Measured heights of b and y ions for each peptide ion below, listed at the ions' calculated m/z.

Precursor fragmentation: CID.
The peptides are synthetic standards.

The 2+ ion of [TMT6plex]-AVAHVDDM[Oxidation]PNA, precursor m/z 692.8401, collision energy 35
[301.151, 42] (y3)
[354.224, 2] (b5(2+))
[400.276, 6] (b2)
[411.737, 4] (b6(2+))
[448.186, 8] (y4)
[469.251, 35] (b7(2+))
[471.313, 9] (b3)
[542.768, 92] (b8(2+))
[563.213, 2] (y5)
[591.295, 8] (b9(2+))
[608.372, 25] (b4)
[648.316, 100] (b10(2+))
[678.240, 2] (y6)
[707.440, 18] (b5)
[777.308, 6] (y7)
[822.467, 16] (b6)
[914.367, 4] (y8)
[937.494, 32] (b7)
[985.404, 2] (y9)
[1084.473, 74] (y10)

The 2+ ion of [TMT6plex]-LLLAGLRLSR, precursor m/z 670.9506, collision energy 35
[262.151, 2] (y2)
[343.254, 20] (b1)
[375.235, 6] (y3)
[386.743, 1] (y7(2+))
[456.338, 20] (b2)
[483.837, 11] (b7(2+))
[499.827, 3] (y9(2+))
[531.336, 5] (y4)
[540.379, 8] (b8(2+))
[569.422, 28] (b3)
[583.895, 26] (b9(2+))
[640.460, 100] (b4)
[644.420, 11] (y5)
[697.481, 5] (b5)
[701.442, 7] (y6)
[772.479, 12] (y7)
[810.565, 6] (b6)
[885.563, 12] (y8)
[966.666, 8] (b7)
[998.647, 11] (y9)
[1079.750, 2] (b8)
[1166.782, 17] (b9)

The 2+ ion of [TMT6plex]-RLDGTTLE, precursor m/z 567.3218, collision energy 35
[261.145, 10] (y2)
[336.206, 4] (b4(2+))
[362.192, 2] (y3)
[386.271, 15] (b1)
[437.253, 63] (b6(2+))
[463.240, 2] (y4)
[493.795, 100] (b7(2+))
[499.355, 7] (b2)
[520.261, 8] (y5)
[614.382, 43] (b3)
[671.404, 3] (b4)
[748.372, 2] (y7)
[772.451, 15] (b5)
[873.499, 16] (b6)
[986.583, 8] (b7)

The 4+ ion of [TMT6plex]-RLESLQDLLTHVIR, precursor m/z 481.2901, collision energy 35
[175.119, 3] (y1)
[262.669, 16] (y4(2+))
[288.203, 6] (y2)
[313.193, 15] (y5(2+))
[314.703, 3] (b3(2+))
[358.219, 2] (b4(2+))
[369.735, 5] (y6(2+))
[386.271, 2] (b1)
[387.271, 19] (y3)
[414.761, 3] (b5(2+))
[426.277, 32] (y7(2+))
[512.963, 9] (y13(3+))
[524.330, 21] (y4)
[536.303, 100] (b7(2+))
[545.652, 4] (b12(3+))
[547.819, 1] (y9(2+))
[583.347, 1] (b13(3+))
[592.845, 40] (b8(2+))
[625.378, 24] (y5)
[647.878, 2] (y11(2+))
[649.388, 31] (b9(2+))
[699.911, 14] (b10(2+))
[738.462, 4] (y6)
[768.441, 1] (b11(2+))

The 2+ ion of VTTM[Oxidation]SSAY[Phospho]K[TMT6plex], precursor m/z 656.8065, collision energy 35
[302.171, 1] (b3)
[376.276, 28] (y1)
[389.191, 2] (y4(2+))
[432.707, 5] (y5(2+))
[449.206, 19] (b4)
[506.225, 24] (y6(2+))
[536.238, 11] (b5)
[556.748, 100] (y7(2+))
[607.272, 25] (y8(2+))
[619.305, 60] (y2)
[623.271, 10] (b6)
[690.343, 64] (y3)
[694.308, 7] (b7)
[777.375, 67] (y4)
[864.407, 69] (y5)
[937.337, 10] (b8)
[1011.442, 6] (y6)
[1112.490, 2] (y7)

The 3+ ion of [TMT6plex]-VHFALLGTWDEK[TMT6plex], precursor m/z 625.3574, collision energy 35
[307.187, 8] (b3(2+))
[329.239, 1] (b1)
[342.705, 42] (b4(2+))
[376.276, 34] (y1)
[399.247, 100] (b5(2+))
[403.716, 9] (y4(2+))
[454.240, 8] (y5(2+))
[455.789, 58] (b6(2+))
[466.298, 9] (b2)
[482.750, 7] (y6(2+))
[484.300, 36] (b7(2+))
[505.318, 72] (y2)
[534.824, 41] (b8(2+))
[539.293, 9] (y7(2+))
[595.835, 5] (y8(2+))
[613.366, 65] (b3)
[620.345, 24] (y3)
[684.403, 13] (b4)
[685.377, 63] (b10(2+))
[704.887, 1] (y10(2+))
[749.898, 38] (b11(2+))
[797.487, 18] (b5)
[806.425, 40] (y4)
[907.472, 12] (y5)
[910.571, 26] (b6)
[964.494, 32] (y6)
[967.593, 9] (b7)
[1068.640, 4] (b8)
[1077.578, 2] (y7)

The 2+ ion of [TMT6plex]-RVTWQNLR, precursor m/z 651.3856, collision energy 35
[288.203, 10] (y2)
[386.271, 44] (b1)
[386.737, 5] (b4(2+))
[402.246, 7] (y3)
[450.766, 12] (b5(2+))
[458.754, 5] (y7(2+))
[485.340, 12] (b2)
[507.788, 73] (b6(2+))
[530.305, 10] (y4)
[564.330, 80] (b7(2+))
[586.387, 17] (b3)
[716.384, 15] (y5)
[772.467, 10] (b4)
[817.432, 29] (y6)
[900.525, 12] (b5)
[916.500, 100] (y7)
[1014.568, 22] (b6)
[1127.652, 76] (b7)

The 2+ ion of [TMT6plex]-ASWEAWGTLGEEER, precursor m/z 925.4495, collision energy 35
[301.207, 16] (b1)
[304.162, 19] (y2)
[388.239, 27] (b2)
[417.204, 2] (y7(2+))
[433.204, 22] (y3)
[445.714, 2] (y8(2+))
[562.247, 5] (y4)
[574.319, 25] (b3)
[619.268, 28] (y5)
[638.794, 2] (y11(2+))
[703.361, 100] (b4)
[731.833, 3] (y12(2+))
[732.352, 16] (y6)
[774.398, 83] (b5)
[775.350, 32] (y13(2+))
[833.400, 17] (y7)
[890.421, 80] (y8)
[960.478, 42] (b6)
[1017.499, 24] (b7)
[1076.501, 47] (y9)
[1118.547, 24] (b8)
[1147.538, 72] (y10)
[1231.631, 19] (b9)
[1276.580, 28] (y11)
[1288.652, 9] (b10)
[1417.695, 17] (b11)
[1462.660, 19] (y12)
[1546.738, 17] (b12)
[1549.692, 31] (y13)
[1675.780, 23] (b13)

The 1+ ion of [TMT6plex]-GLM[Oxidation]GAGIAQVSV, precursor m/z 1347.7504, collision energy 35
[400.276, 3] (b2)
[547.311, 6] (b3)
[604.333, 2] (b4)
[675.370, 11] (b5)
[732.391, 11] (b6)
[744.425, 1] (y8)
[801.446, 2] (y9)
[845.475, 30] (b7)
[916.512, 28] (b8)
[948.482, 3] (y10)
[1044.571, 53] (b9)
[1061.566, 2] (y11)
[1143.639, 100] (b10)
[1230.671, 35] (b11)

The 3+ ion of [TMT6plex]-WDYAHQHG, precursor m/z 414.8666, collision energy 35
[213.098, 6] (y2)
[239.611, 38] (y4(2+))
[275.130, 11] (y5(2+))
[341.157, 7] (y3)
[356.662, 100] (y6(2+))
[451.722, 7] (b5(2+))
[478.216, 39] (y4)
[515.751, 16] (b6(2+))
[531.276, 100] (b2)
[549.253, 15] (y5)
[584.280, 5] (b7(2+))
[694.340, 32] (b3)
[765.377, 20] (b4)

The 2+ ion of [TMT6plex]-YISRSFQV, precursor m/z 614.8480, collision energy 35
[375.229, 21] (b4(2+))
[393.213, 32] (y3)
[418.745, 12] (b5(2+))
[492.279, 12] (b6(2+))
[506.318, 21] (b2)
[556.309, 100] (b7(2+))
[593.350, 18] (b3)
[636.346, 3] (y5)
[723.378, 18] (y6)
[749.451, 3] (b4)
[836.483, 32] (b5)
[983.551, 6] (b6)

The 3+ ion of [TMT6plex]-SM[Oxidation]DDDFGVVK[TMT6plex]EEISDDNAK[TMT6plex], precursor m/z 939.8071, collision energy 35
[376.276, 17] (y1)
[561.356, 83] (y3)
[579.265, 33] (b3)
[676.383, 67] (y4)
[694.292, 17] (b4)
[784.905, 17] (b10(2+))
[791.410, 17] (y5)
[803.938, 33] (y10(2+))
[809.318, 33] (b5)
[849.426, 17] (b11(2+))
[853.472, 17] (y11(2+))
[878.442, 33] (y6)
[903.006, 17] (y12(2+))
[913.948, 50] (b12(2+))
[970.490, 33] (b13(2+))
[991.526, 33] (y7)
[1005.051, 100] (y14(2+))
[1062.565, 50] (y15(2+))
[1071.519, 67] (b15(2+))
[1120.568, 100] (y8)
[1129.033, 50] (b16(2+))
[1249.611, 17] (y9)

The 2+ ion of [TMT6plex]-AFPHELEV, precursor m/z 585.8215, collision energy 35
[341.697, 7] (b4(2+))
[360.213, 1] (y3)
[406.219, 26] (b5(2+))
[448.276, 8] (b2)
[462.761, 40] (b6(2+))
[489.255, 1] (y4)
[527.282, 100] (b7(2+))
[545.328, 1] (b3)
[682.387, 6] (b4)
[723.367, 2] (y6)
[811.430, 6] (b5)
[924.514, 2] (b6)

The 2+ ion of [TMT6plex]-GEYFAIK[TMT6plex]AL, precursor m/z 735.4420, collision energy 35
[287.192, 3] (b1)
[416.234, 19] (b2)
[560.397, 23] (y3)
[579.298, 16] (b3)
[634.376, 100] (b7(2+))
[669.895, 65] (b8(2+))
[673.481, 14] (y4)
[726.366, 22] (b4)
[744.518, 13] (y5)
[797.403, 21] (b5)
[891.586, 16] (y6)
[910.487, 21] (b6)
[1054.650, 20] (y7)
[1183.692, 5] (y8)